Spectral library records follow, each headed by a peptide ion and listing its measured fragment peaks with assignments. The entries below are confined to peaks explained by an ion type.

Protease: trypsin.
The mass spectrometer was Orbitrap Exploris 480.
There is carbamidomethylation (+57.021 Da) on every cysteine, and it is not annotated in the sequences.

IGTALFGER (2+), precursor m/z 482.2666
> 325.189: 39 "b(4)-H2O"
> 361.183: 45 "y(3)"
> 416.725: 49 "y(8)-H2O²⁺"
> 508.249: 82 "y(4)"
> 621.333: 82 "y(5)"
> 692.383: 44 "y(6)"
> 832.425: 32 "y(8)-H2O"
> 850.445: 100 "y(8)"
Certainty: strong, 95%

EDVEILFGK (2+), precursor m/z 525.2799
> 120.081: 100 "immonium F"
> 129.102: 25 "y(1)-H2O"
> 147.112: 10 "y(1)"
> 187.108: 9 "y(2)-NH3"
> 204.135: 38 "y(2)"
> 227.065: 17 "b(2)-H2O"
> 229.119: 16 "int(VE)"
> 245.077: 25 "b(2)"
> 261.161: 12 "int(LF)"
> 351.202: 46 "y(3)"
> 464.286: 25 "y(4)"
> 577.371: 25 "y(5)"
> 688.399: 16 "y(6)-H2O"
> 706.423: 13 "y(6)"
Certainty: very strong, 99%